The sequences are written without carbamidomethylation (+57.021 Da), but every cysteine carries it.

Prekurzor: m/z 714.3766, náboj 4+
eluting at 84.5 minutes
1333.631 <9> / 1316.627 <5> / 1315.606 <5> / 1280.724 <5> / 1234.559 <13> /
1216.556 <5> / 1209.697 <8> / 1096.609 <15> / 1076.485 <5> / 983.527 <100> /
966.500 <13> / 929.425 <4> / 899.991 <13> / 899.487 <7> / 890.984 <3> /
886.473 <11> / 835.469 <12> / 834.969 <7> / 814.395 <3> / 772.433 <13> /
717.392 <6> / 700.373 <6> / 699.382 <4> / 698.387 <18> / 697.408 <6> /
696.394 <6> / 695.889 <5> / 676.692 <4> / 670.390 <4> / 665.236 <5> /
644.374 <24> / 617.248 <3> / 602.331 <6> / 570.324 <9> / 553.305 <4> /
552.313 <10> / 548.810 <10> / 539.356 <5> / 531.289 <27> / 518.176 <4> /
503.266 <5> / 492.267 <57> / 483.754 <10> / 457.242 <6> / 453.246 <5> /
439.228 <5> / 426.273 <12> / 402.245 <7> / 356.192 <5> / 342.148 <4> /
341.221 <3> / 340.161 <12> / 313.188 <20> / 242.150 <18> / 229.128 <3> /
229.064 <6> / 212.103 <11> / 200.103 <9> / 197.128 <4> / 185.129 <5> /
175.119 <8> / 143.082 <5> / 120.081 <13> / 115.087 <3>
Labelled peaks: 115.09 (a2) | 120.08 (imm. F) | 143.08 (b2) | 175.12 (y1) | 185.13 (internal AL) | 200.10 (internal QA) | 212.10 (internal PN) | 242.15 (b3) | 313.19 (internal IQA) | 340.16 (internal PNQ) | 341.22 (internal VIQ) | 356.19 (b4) | 402.25 (y3) | 426.27 (internal IQAL) | 439.23 (b5-H2O) | 453.25 (internal LPNQ) | 457.24 (b5) | 483.75 (y8-NH3(2+)) | 492.27 (y8(2+)) | 531.29 (y4) | 548.81 (y9(2+)) | 552.31 (b6-H2O) | 570.32 (b6) | 644.37 (y5) | 695.89 (y12-H2O(2+)) | 696.39 (y12-H2O(2+) 13C) | 699.38 (b7-H2O) | 700.37 (b7-NH3) | 717.39 (b7) | 772.43 (y6) | 886.47 (y7) | 966.50 (y8-NH3) | 983.53 (y8) | 1096.61 (y9) | 1209.70 (y10) | 1216.56 (b12-H2O) | 1234.56 (b12) | 1280.72 (y11) | 1315.61 (b13-H2O) | 1333.63 (b13)
Peptide: AAVNTLFN[Deamidated]GTDEVIQALLPNQLENIR
Assignment confidence: 90%
Elemental formula: C125H204N34O42
Calculated mass: 2853.4872 Da
Explained intensity: 79%
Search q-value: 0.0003
Observed mass: 2853.477 Da

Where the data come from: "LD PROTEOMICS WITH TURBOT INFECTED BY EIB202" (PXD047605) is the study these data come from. Species of origin: Scophthalmus maximus. Conditions of this sample: material: liver lipid droplets; time: 48 hours post-injection; treatment: PBS injection (control). Protease for the digest: trypsin. Which instrument and fragmentation? Q Exactive HF and HCD.